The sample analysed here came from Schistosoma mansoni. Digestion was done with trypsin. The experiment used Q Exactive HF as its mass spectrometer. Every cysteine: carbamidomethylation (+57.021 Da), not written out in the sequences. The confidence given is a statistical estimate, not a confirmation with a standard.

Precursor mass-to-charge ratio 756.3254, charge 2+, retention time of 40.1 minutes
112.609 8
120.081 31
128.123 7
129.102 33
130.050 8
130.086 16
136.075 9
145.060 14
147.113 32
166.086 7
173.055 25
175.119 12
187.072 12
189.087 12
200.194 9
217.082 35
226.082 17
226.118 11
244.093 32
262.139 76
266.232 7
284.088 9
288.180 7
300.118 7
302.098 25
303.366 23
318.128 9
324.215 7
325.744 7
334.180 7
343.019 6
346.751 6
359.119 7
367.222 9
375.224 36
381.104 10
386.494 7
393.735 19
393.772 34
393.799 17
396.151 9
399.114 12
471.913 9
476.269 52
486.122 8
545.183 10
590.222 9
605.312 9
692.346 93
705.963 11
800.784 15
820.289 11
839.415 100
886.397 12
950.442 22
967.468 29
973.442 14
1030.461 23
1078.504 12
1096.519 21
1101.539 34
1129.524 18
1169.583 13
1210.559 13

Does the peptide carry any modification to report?
No reportable modification.

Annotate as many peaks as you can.
839.415 y7, 692.346 y6, 262.139 y2, 476.269 y4, 375.224 y3, 217.082 internal-SE, 129.102 y1-H2O, 147.113 y1, 244.093 internal-EN, 120.081 imm. F, 967.468 y8, 302.098 b3, 173.055 b2, 950.442 y8-NH3, 1096.519 y9, 226.082 internal-EN-H2O, 130.086 y1-NH3, 145.060 a2, 1210.559 y10, 187.072 internal-GE, 1078.504 y9-H2O, 399.114 b4-NH3, 189.087 internal-SE-CO, 545.183 b5, 605.312 y5, 318.128 internal-SET, 284.088 b3-H2O, 300.118 internal-SET-H2O

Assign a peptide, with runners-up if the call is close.
DGENEQFSETIDK
Confidence: very high

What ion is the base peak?
m/z 839.415: y7, the last 7 residues (FSETIDK), charge 1+.